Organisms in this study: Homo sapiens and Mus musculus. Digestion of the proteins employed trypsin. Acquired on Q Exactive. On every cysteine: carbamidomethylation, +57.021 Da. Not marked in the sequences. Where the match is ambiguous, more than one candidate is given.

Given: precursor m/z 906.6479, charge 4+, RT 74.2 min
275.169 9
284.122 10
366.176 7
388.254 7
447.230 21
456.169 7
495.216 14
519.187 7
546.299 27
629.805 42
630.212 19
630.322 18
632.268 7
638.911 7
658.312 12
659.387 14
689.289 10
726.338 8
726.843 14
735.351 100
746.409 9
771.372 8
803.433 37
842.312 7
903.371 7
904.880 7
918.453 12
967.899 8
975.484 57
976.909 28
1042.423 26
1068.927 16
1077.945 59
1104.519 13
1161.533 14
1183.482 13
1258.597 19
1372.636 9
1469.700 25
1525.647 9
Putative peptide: SSSCAHPDHTKEAAEAESGMAPGGPGEGDGSLVNASR, 0.90
Elemental formula: C144H227N47O59S2 | Intensity explained: 85% | Backbone bonds with an ion: 17 of 36 | From protein: Isoform 2 of ATP-dependent RNA helicase DHX30 (DHX30, Q7L2E3-2) | Location: 36-72 | Organism: Homo sapiens | Neutral mass: 3622.562 Da | Termini: one end was not made by the enzyme | Order taken from the database: S1-D8, H9-E17, S18-G19, N34-R37
Ion assignments: 284.122 (internal PGE); 366.176 (internal PGGPG); 447.230 (y4); 456.169 (internal PGEGD); 495.216 (internal PGGPGE); 546.299 (y5); 629.805 (y13^2+); 658.312 (y14^2+); 659.387 (y6); 726.338 (y16-18^2+); 726.843 (y16-17^2+); 735.351 (y16^2+); 746.409 (y7); 803.433 (y8); 842.312 (b8); 904.880 (b17^2+); 918.453 (y9); 967.899 (b19-18^2+); 975.484 (y10); 976.909 (b19^2+); 1042.423 (b20^2+); 1068.927 (b21-18^2+); 1077.945 (b21^2+); 1104.519 (y11); 1161.533 (y12); 1183.482 (b24^2+); 1258.597 (y13); 1372.636 (y15); 1469.700 (y16)